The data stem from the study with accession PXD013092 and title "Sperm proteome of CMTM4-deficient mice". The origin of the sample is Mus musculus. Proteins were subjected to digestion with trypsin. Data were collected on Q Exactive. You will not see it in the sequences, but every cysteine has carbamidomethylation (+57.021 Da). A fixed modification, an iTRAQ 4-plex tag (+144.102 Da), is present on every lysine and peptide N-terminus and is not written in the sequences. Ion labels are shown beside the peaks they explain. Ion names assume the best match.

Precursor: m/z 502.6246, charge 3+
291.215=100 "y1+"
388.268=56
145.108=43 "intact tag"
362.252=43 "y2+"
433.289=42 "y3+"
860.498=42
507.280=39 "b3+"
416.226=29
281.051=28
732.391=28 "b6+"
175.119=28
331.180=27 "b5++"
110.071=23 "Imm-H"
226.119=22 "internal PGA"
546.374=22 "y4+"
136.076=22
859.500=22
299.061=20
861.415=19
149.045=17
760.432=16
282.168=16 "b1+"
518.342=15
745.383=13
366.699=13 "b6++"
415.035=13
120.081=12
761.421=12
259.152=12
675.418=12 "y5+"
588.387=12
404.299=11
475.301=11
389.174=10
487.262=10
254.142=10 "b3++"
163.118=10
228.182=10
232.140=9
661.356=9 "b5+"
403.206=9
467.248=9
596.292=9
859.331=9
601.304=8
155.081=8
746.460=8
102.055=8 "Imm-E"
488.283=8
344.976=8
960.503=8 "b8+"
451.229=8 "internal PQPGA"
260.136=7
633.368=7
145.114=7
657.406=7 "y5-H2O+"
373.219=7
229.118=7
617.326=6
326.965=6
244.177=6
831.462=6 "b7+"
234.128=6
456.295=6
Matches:
* HPQPGAVELAAK	99%
Mods: only the fixed ones | Molecular formula: C62[13C]6H112N18[15N]2O18 | Mass error: -5.7 ppm | Explained intensity: 45% | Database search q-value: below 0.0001 | Protein match: Multifunctional protein CAD (Cad, B2RQC6) | Position in protein: 2025-2036 | Organism: Mus musculus | Observed mass: 1504.852 Da | Residues the ladder does not order: P2-Q3, P4-G5